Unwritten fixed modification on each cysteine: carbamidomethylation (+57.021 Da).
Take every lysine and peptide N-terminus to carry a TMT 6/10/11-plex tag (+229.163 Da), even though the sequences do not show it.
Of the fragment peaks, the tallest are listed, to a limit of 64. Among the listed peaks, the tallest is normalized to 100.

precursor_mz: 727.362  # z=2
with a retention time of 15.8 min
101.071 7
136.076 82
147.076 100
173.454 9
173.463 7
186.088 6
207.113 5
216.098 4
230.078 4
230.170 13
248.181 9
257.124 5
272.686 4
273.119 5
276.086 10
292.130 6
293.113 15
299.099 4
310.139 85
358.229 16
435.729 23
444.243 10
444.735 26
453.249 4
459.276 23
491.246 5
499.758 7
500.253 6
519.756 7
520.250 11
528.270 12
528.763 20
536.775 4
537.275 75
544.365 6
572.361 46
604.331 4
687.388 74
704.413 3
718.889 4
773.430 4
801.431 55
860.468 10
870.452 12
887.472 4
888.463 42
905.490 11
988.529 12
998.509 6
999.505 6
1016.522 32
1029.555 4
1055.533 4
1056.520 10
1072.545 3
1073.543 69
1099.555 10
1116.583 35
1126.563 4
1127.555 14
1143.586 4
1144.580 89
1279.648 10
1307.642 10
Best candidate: QTIDNSQGAYQ (99%)
PTMs: only the fixed ones
Explained intensity: 75%
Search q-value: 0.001
From protein: 14-3-3 protein theta (YWHAQ, P27348)
Taxon: Homo sapiens
Residues the ladder does not order: none
Peak labels: 101.071 -> Q immonium | 136.076 -> Y immonium | 147.076 -> y1 | 186.088 -> internal QG | 216.098 -> internal SQ | 230.078 -> internal DN | 230.170 -> intact tag | 257.124 -> internal QGA | 273.119 -> internal SQG | 292.130 -> y2-H2O | 293.113 -> y2-NH3 | 310.139 -> y2 | 358.229 -> b1 | 459.276 -> b2 | 544.365 -> a3 | 572.361 -> b3 | 687.388 -> b4 | 773.430 -> a5 | 801.431 -> b5 | 860.468 -> a6 | 870.452 -> b6-H2O | 888.463 -> b6 | 988.529 -> a7 | 998.509 -> b7-H2O | 999.505 -> b7-H2O iso1 | 1016.522 -> b7 | 1055.533 -> b8-H2O | 1056.520 -> b8-NH3 | 1073.543 -> b8 | 1116.583 -> a9 | 1126.563 -> b9-H2O | 1127.555 -> b9-NH3 | 1144.580 -> b9 | 1279.648 -> a10 | 1307.642 -> b10

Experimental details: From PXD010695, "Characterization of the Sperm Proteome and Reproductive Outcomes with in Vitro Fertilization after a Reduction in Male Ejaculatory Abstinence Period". The sample under study is from Homo sapiens. The proteins had been digested by trypsin. Fragmentation by HCD; spectra measured on Orbitrap Fusion.